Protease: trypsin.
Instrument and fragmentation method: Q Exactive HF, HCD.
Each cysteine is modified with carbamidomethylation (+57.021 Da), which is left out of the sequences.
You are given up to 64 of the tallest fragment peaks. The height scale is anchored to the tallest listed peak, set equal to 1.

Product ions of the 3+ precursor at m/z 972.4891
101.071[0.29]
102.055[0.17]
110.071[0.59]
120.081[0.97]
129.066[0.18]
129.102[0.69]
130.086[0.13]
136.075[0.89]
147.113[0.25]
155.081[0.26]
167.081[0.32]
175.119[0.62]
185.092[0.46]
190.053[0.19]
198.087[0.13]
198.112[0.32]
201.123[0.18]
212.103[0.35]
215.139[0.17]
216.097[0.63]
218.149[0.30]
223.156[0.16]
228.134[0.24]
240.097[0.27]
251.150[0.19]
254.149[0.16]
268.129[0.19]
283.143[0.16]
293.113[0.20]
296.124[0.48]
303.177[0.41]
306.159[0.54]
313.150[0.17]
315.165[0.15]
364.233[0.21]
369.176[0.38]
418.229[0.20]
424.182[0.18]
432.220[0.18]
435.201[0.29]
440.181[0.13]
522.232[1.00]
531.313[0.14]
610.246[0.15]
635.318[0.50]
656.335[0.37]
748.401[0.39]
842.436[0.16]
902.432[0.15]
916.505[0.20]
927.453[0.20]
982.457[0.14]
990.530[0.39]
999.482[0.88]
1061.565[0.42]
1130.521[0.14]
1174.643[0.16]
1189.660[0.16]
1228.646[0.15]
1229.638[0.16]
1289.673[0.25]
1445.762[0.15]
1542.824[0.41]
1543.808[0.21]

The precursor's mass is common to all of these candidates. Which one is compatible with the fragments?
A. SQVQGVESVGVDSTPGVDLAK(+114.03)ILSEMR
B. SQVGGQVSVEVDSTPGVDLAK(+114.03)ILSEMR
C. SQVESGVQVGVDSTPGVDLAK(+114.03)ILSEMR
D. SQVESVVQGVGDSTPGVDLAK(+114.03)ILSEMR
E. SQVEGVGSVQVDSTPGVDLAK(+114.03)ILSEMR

B, i.e. SQVGGQVSVEVDSTPGVDLAK(+114.03)ILSEMR. A count of matched b and y ions gives 14 for A, 16 for B, 14 for C, 14 for D and 14 for E.

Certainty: probable
Assigned peaks: Q immonium = 101.071, E immonium = 102.055, y1 = 175.119, b2-H2O = 198.087, b2 = 216.097, internal-PGV = 254.149, y2 = 306.159, b3 = 315.165, internal-PGVD = 369.176, y3 = 435.201, y4 = 522.232, y5 = 635.318, b7 = 656.335, y6 = 748.401, b9 = 842.436, y7 = 990.530, y8 = 1061.565, y9 = 1174.643, y10 = 1289.673, y12 = 1445.762, y13 = 1542.824